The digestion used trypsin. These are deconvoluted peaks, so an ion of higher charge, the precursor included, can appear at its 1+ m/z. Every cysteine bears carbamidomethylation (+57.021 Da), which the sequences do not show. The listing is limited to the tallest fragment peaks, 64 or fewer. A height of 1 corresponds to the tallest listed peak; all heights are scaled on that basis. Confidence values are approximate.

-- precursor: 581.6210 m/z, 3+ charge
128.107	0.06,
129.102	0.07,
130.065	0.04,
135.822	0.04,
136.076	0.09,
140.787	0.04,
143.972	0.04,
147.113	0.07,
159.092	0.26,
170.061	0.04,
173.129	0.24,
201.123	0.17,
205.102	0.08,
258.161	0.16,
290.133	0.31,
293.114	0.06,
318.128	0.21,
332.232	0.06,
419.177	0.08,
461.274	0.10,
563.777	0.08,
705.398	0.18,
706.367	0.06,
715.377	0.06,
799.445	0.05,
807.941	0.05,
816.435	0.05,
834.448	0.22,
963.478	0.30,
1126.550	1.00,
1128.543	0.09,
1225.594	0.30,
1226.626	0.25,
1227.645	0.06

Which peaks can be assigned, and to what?
129.102 y1-18; 136.076 immonium Y; 147.113 y1; 159.092 immonium W; 173.129 a2; 201.123 b2; 290.133 internal-MW-28; 293.114 internal-YE; 318.128 internal-MW; 332.232 y3; 419.177 internal-TMW; 461.274 y4; 563.777 y9(2+); 705.398 y6; 816.435 y7-18; 834.448 y7; 963.478 y8; 1126.550 y9; 1225.594 y10

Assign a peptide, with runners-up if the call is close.
VTMWVYEEMIEGKK
Certainty: very high
Next best: none

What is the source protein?
Glycerol-3-phosphate dehydrogenase [NAD(+)] (LOC118268149, A0A9R0D2Z8, Spodoptera frugiperda), residues 40 to 53 (shared; other genes: 2).

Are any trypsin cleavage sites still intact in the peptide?
Cleavage was missed after K13, for a total of 1.